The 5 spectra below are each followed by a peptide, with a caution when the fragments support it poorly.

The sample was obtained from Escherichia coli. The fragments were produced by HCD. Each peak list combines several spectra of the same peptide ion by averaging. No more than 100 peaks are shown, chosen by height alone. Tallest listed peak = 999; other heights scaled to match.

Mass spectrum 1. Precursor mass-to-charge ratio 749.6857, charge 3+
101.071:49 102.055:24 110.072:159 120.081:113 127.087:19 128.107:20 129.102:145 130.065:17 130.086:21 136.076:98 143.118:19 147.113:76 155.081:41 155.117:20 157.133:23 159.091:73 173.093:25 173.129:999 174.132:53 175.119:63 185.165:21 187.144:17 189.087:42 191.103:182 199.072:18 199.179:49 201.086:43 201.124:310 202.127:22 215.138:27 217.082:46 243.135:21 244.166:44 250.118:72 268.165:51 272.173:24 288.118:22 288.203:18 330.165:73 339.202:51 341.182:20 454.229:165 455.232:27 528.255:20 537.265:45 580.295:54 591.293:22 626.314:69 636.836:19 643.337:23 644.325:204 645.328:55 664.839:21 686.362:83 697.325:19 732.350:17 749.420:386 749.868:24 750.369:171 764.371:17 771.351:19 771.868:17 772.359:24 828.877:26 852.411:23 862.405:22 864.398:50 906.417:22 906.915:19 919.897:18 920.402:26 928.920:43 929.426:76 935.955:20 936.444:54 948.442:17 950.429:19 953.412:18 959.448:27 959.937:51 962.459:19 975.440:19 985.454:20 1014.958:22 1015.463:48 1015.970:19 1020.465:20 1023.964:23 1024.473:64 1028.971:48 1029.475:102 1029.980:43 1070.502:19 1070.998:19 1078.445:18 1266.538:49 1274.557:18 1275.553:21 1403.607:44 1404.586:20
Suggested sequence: SLEANNGHDGTWIAHPGLADTA [0.90]
Elemental formula: C96H143N29O34; Backbone bonds with an ion: 6 of 21; Order taken from the database: S1-L2, A4-I13, A14-H15, P16-L18, A19-D20, T21-A22
Fragment ions:
102.06  imm. E
110.07  imm. H
127.09  int PG-CO
155.08  int PG
159.09  imm. W
173.09  y2-H2O
173.13  a2
174.13  a2 iso1
189.09  int DT-CO
191.10  y2
199.07  int DT-H2O
201.09  int EA
201.12  b2
202.13  b2 iso1
215.14  int LE-CO
217.08  int DT
243.14  int LE
268.17  int PGL
288.12  y3-H2O
330.17  b3
339.20  int PGLA
454.23  int PGLAD
455.23  int PGLAD iso1
626.31  y7-H2O
644.33  y7
645.33  y7 iso1
772.36  y15-H2O(2+)
852.41  y9
935.96  b18(2+)
950.43  y19-H2O(2+)
959.45  y19(2+)
959.94  y19(2+) iso1
962.46  b19-H2O(2+)
1014.96  y20-H2O(2+)
1015.46  y20-NH3(2+)
1015.97  y20-NH3(2+) iso1
1020.47  b20-NH3(2+)
1023.96  y20(2+)
1028.97  b20(2+)
1029.48  b20(2+) iso1
1029.98  b20(2+) iso2
1070.50  b21-H2O(2+)
1071.00  b21-H2O(2+) iso1
1078.45  b11-H2O

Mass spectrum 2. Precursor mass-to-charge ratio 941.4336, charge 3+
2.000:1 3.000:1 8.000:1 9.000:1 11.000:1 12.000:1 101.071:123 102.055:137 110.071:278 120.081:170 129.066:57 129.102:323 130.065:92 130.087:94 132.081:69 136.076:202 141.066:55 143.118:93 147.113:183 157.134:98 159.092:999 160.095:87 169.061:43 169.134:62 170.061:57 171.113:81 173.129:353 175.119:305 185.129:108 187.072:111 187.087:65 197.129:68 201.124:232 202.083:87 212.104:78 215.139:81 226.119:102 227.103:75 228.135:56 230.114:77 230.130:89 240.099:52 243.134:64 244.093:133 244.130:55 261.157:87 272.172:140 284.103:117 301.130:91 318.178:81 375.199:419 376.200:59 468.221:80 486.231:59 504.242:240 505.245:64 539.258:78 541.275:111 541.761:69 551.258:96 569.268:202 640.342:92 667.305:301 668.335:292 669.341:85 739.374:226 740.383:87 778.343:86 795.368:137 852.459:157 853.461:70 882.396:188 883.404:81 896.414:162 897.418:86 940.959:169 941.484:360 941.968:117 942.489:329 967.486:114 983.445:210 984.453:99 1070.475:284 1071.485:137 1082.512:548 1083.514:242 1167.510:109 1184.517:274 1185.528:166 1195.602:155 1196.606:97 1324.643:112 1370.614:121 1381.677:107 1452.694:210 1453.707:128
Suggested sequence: SISGSHVAIDDIEGAWNSSTQYEGGNK [0.99]
Elemental formula: C119H180N34O46; Backbone bonds with an ion: 21 of 26; Order taken from the database: S1-I2, S3-H6, G14-A15
Fragment ions:
101.07  imm. Q
102.06  imm. E
110.07  imm. H
129.07  int GA
129.10  y1-H2O
130.09  y1-NH3
136.08  imm. Y
143.12  int VA-CO
147.11  y1
157.13  int AI-CO
159.09  imm. W
160.10  imm. W iso1
169.06  int EG-H2O
171.11  int VA
173.13  a2
185.13  int AI
187.07  int EG
201.12  b2
202.08  int NS
212.10  int TQ-H2O
215.14  int IE-CO
230.11  int TQ
243.13  int IE
244.09  int EGG
244.13  y2-NH3
261.16  y2
301.13  int WN
318.18  y3
375.20  y4
376.20  y4 iso1
486.23  y5-H2O
504.24  y5
505.25  y5 iso1
541.28  a6
541.76  b11(2+)
551.26  b6-H2O
569.27  b6
640.34  a7
667.31  y6
668.34  b7
669.34  b7 iso1
739.37  b8
740.38  b8 iso1
778.34  y7-NH3
795.37  y7
852.46  b9
853.46  b9 iso1
896.41  y8
897.42  y8 iso1
967.49  b10
983.45  y9
984.45  y9 iso1
1070.48  y10
1071.49  y10 iso1
1082.51  b11
1083.51  b11 iso1
1184.52  y11
1185.53  y11 iso1
1195.60  b12
1196.61  b12 iso1
1324.64  b13
1452.69  b15
1453.71  b15 iso1

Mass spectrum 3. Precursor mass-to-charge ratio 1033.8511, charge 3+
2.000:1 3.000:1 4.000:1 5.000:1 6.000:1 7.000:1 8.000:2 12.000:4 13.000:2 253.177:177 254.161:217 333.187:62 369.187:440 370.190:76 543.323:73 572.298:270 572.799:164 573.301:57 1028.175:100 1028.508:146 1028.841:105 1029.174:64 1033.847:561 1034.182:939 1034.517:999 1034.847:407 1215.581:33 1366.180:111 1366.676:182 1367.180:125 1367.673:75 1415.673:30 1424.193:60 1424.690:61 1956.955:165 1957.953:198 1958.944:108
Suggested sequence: RPDGSVIRFDGNAC[+57.0215]VLLNNNSEQPIGTR [0.60]
Fragment ions:
254.16  b2
333.19  y3
369.19  b3
370.19  b3 iso1
543.32  y5
572.30  b10(2+)
572.80  b10(2+) iso1
573.30  b10(2+) iso2
1028.18  precursor-NH3(3+)
1028.51  precursor-NH3(3+) iso1
1028.84  precursor-NH3(3+) iso2
1029.17  precursor-NH3(3+) iso3
1033.85  precursor(3+)
1034.18  precursor(3+) iso1
1034.52  precursor(3+) iso2
1034.85  precursor(3+) iso3
1366.18  y25(2+)
1366.68  y25(2+) iso1
1367.18  y25(2+) iso2
1367.67  y25(2+) iso3
1956.96  y18
1957.95  y18 iso1
1958.94  y18 iso2

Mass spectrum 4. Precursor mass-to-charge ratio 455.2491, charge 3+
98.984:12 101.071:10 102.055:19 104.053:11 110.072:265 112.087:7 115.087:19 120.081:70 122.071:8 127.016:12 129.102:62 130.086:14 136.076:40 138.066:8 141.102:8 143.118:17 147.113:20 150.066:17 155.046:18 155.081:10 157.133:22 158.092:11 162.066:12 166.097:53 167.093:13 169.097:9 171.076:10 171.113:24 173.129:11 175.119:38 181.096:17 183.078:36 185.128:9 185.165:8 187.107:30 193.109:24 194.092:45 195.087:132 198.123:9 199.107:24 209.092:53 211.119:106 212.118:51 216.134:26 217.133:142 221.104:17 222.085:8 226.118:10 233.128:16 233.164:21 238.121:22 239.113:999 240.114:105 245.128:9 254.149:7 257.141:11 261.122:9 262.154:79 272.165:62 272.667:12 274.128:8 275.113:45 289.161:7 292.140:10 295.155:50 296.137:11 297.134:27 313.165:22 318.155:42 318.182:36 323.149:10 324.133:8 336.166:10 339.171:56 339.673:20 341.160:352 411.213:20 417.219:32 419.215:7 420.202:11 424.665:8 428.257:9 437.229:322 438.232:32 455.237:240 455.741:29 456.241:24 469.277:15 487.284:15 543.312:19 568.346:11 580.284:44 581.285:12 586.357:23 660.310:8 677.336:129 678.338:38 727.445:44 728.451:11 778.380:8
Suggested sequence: SKGLTVTPYQNR [0.90]
Elemental formula: C59H98N18O19; Backbone bonds with an ion: 8 of 11; Order taken from the database: S1-K2, G3-T5
Fragment ions:
101.07  imm. Q
112.09  imm. R-NH3
136.08  imm. Y
158.09  y1-NH3
175.12  y1
198.12  b2-H2O
199.11  b2-NH3
216.13  b2
289.16  y2
339.17  y5(2+)
339.67  y5(2+) iso1
417.22  y3
469.28  b5-H2O
487.28  b5
568.35  b6-H2O
580.28  y4
581.29  y4 iso1
586.36  b6
660.31  y5-NH3
677.34  y5
678.34  y5 iso1
778.38  y6

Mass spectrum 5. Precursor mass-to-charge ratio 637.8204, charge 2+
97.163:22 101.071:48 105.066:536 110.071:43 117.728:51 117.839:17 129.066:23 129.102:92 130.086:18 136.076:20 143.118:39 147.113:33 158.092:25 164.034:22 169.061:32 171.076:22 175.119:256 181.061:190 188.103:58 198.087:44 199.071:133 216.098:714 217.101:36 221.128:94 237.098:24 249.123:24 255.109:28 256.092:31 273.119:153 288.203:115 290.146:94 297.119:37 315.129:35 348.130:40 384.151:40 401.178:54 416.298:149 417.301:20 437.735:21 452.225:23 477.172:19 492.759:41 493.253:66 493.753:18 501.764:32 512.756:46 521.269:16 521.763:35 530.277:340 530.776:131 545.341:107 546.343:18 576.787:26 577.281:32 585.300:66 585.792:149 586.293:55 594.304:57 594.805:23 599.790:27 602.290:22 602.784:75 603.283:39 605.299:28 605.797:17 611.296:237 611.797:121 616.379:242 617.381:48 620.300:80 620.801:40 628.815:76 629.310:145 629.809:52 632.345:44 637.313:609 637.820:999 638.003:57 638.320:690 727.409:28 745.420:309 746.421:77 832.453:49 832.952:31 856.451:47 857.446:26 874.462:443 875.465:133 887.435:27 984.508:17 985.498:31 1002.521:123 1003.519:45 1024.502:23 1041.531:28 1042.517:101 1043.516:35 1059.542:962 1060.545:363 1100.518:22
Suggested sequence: SQGQEEAEKLR [0.99]
Elemental formula: C51H87N17O21; Backbone bonds with an ion: 10 of 10; Order taken from the database: none
Fragment ions:
101.07  imm. Q
158.09  y1-NH3
175.12  y1
188.10  a2
198.09  b2-H2O
199.07  b2-NH3
216.10  b2
217.10  b2 iso1
255.11  b3-H2O
256.09  b3-NH3
273.12  b3
288.20  y2
297.12  int GQE-H2O
315.13  int GQE
384.15  b4-NH3
401.18  b4
416.30  y3
417.30  y3 iso1
437.74  y7(2+)
492.76  y8-H2O(2+)
493.25  y8-NH3(2+)
493.75  y8-NH3(2+) iso1
501.76  y8(2+)
521.27  y9-H2O(2+)
521.76  y9-NH3(2+)
530.28  y9(2+)
530.78  y9(2+) iso1
545.34  y4
546.34  y4 iso1
585.30  y10-H2O(2+)
585.79  y10-NH3(2+)
586.29  y10-NH3(2+) iso1
594.30  y10(2+)
594.81  y10(2+) iso1
616.38  y5
617.38  y5 iso1
628.82  precursor-H2O(2+)
629.31  precursor-NH3(2+)
629.81  precursor-NH3(2+) iso1
637.82  precursor(2+)
638.32  precursor(2+) iso1
727.41  y6-H2O
745.42  y6
746.42  y6 iso1
856.45  y7-H2O
857.45  y7-H2O iso1
874.46  y7
875.47  y7 iso1
984.51  y8-H2O
985.50  y8-NH3
1002.52  y8
1003.52  y8 iso1
1041.53  y9-H2O
1042.52  y9-NH3
1043.52  y9-NH3 iso1
1059.54  y9
1060.55  y9 iso1
1100.52  b10